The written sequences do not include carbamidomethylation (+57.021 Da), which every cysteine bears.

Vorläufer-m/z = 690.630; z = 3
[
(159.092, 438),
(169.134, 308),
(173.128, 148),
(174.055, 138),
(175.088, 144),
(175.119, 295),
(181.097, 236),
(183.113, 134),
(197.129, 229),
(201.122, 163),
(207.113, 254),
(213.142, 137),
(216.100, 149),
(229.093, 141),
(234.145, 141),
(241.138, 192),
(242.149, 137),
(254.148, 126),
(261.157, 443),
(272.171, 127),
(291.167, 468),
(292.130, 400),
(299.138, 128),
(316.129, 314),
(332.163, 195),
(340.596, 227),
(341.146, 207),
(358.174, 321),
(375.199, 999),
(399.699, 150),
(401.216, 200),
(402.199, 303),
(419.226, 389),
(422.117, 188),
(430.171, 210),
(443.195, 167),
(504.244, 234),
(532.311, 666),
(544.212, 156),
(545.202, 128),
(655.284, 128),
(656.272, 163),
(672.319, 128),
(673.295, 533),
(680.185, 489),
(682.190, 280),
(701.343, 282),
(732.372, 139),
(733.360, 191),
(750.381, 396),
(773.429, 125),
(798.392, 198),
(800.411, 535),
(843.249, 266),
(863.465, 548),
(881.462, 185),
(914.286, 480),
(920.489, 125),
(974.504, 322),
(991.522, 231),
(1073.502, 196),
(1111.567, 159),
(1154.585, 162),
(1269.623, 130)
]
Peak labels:
234.145,y2+
291.167,y3+
419.226,y4+
532.311,y5+
750.381,y6+
863.465,y7+
991.522,y8+
1154.585,y9+
422.117,b3+
401.216,y4-H2O+
402.199,y4-NH3+
732.372,y6-H2O+
733.360,y6-NH3+
974.504,y8-NH3+
159.092,imm W
Hits:
#1 M(ox)NCMEYAYQLW(diox)LQGSK (probable)
#2 MNCM(ox)EYAYQLW(diox)LQGSK (unlikely)
Chemical formula: C89H132N22O29S3
Theoretical neutral mass: 2068.8693 Da
Explained intensity: 29%
Precursor neutral mass: 2068.868 Da

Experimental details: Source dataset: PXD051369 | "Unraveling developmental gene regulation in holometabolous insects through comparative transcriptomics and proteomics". The sample was prepared from Bombyx mori. Conditions of this sample: material: whole animal; time: egg, freshly laid (white); stage: egg. The proteins were cleaved with trypsin. The mass spectrometer used was Orbitrap Exploris 480, with HCD as the fragmentation method.